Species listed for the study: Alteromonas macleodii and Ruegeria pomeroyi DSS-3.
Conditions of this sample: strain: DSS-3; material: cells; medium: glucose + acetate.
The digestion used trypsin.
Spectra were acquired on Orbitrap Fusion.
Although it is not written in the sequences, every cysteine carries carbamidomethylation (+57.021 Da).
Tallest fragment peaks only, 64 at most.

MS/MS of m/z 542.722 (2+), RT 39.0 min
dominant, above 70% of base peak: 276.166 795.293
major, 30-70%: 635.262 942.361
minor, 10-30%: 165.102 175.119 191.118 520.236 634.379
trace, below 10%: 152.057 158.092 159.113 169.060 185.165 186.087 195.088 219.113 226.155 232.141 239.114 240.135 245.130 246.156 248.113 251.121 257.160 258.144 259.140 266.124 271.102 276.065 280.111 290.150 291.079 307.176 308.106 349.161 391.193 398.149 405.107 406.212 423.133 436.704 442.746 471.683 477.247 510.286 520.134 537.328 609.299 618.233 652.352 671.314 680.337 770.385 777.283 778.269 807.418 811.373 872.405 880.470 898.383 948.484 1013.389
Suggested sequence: AAFCDEDTR - confident
Modifications: only the fixed ones; Elemental formula: C43H65N13O18S; Calculated mass: 1083.4291 Da; Matched intensity: 68%; Protein match: Adenosine deaminase (add, Q5LPC1); Residues: 315-323; Organism: Ruegeria pomeroyi; Observed mass: 1083.429 Da
Peak labels:
- y2, 276.166
- y6, 795.293
- y5, 635.262
- y7, 942.361
- y4, 520.236
- y1, 175.119
- int AF-CO, 191.118
- int FC, 308.106
- y3, 391.193
- y6++, 398.149
- y6-NH3, 778.269
- int CD, 276.065
- y1-NH3, 158.092
- int CDED, 520.134
- int FC-CO, 280.111
- b3, 290.150
- y7++, 471.683
- y2-NH3, 259.140
- y8, 1013.389
- int CDE, 405.107
- int FCD, 423.133
- int AF, 219.113
- y6-H2O, 777.283
- y5-NH3, 618.233
Probable second peptide in the scan: HGATIEAMQK, 2+, precursor 543.27. Ions: b2 195.088, b3 266.124, y3 406.212, y4 477.247, b6 609.299, b7 680.337, b8 811.373, y9 948.484